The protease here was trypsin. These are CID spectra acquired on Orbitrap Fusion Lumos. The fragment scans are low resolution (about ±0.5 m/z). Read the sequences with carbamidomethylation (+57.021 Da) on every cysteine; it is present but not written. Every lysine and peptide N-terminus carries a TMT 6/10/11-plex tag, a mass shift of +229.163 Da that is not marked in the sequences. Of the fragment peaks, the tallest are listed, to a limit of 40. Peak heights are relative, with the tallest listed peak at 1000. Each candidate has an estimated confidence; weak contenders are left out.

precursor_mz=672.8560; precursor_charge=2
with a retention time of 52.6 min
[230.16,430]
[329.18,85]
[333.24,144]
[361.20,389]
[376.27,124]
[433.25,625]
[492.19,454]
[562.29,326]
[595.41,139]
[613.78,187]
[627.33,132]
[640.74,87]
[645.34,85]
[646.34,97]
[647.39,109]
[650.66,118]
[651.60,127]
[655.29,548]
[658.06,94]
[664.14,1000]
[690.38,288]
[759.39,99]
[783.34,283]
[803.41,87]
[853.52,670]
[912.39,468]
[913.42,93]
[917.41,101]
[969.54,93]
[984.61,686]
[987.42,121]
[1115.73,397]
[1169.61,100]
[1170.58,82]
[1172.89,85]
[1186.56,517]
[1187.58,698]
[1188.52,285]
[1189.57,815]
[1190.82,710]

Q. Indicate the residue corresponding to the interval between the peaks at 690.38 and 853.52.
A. That is a gap of 163.14, so it matches tyrosine (Y) (residue mass 163.06).

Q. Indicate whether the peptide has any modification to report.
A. No, none.

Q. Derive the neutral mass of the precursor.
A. The neutral mass is 1343.697 Da, from (m/z − 1.00728) × 2.

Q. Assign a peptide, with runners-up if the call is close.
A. MMYQEGK - almost certain, 99%

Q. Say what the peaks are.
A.
  333.24 a_1
  361.20 b_1
  376.27 y_1
  433.25 y_2
  492.19 b_2
  562.29 y_3
  627.33 a_3
  655.29 b_3
  664.14 prec-18(2+)
  690.38 y_4
  783.34 b_4
  853.52 y_5
  912.39 b_5
  913.42 b_5 iso1
  969.54 b_6
  984.61 y_6

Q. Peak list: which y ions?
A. y1, y2, y3, y4, y5 and y6.